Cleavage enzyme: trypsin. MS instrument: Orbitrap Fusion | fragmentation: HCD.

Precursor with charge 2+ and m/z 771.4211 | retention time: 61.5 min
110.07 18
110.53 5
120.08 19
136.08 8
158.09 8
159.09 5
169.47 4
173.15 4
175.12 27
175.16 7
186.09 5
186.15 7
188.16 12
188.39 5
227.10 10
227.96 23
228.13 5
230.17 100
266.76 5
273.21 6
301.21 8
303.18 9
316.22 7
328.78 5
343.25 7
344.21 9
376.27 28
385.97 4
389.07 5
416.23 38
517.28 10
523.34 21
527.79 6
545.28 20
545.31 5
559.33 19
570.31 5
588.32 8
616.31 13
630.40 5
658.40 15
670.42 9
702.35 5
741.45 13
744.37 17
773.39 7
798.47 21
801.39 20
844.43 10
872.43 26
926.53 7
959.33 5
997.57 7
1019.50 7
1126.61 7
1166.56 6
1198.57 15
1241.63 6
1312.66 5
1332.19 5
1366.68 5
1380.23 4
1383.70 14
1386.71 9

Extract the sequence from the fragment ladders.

Precursor m/z 771.4211, charge 2+, neutral mass 1540.828 Da.

y series, read from the C-terminus, starting from water plus a proton (19.018):
y1 376.27: +357.25 = K(+229.16)
y2 523.34: +147.07 = F
y3 670.42: +147.08 = F
y4 741.45: +71.03 = A
y5 798.47: +57.02 = G
y6 926.53: +128.06 = Q
y7 997.57: +71.04 = A
y8 1126.61: +129.04 = possibly E
y9 1241.63: +115.02 = D
Delta mass, final y ion to intact peptide (MH+): 300.20 = A with the terminal +229.16

b series read N-terminus first; origin at a proton (1.007):
b1 301.21: +300.20 = A with the terminal +229.16
b2 416.23: +115.02 = D
b3 545.28: +129.05 = possibly E
b4 616.31: +71.03 = A
b5 744.37: +128.06 = Q
b6 801.39: +57.02 = G
b7 872.43: +71.04 = A
b8 1019.50: +147.07 = F
b9 1166.56: +147.06 = F
Last b -> MH+ - H2O (whole peptide): 357.26 = K(+229.16)

Partial sequence: [TMT6plex]-AD{129.05}AQGAFFK[TMT6plex].

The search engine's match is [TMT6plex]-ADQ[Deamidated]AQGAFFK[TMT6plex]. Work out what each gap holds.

Gap 129.05 -> Q[Deamidated] (129.043)
Peptide mass: 1540.829 Da (calculated).

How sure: confident
Identified fragments:
  230.17 intact tag
  416.23 b2
  376.27 y1
  872.43 b7
  523.34 y2
  798.47 y5
  801.39 b6
  545.28 b3
  120.08 F immonium
  744.37 b5
  616.31 b4
  741.45 y4
  517.28 a3
  670.42 y3
  301.21 b1
  588.32 a4
  158.09 QG-CO internal
  1019.50 b8
  997.57 y7
  926.53 y6
  1126.61 y8
  273.21 a1
  1166.56 b9
  1241.63 y9
  186.09 QG internal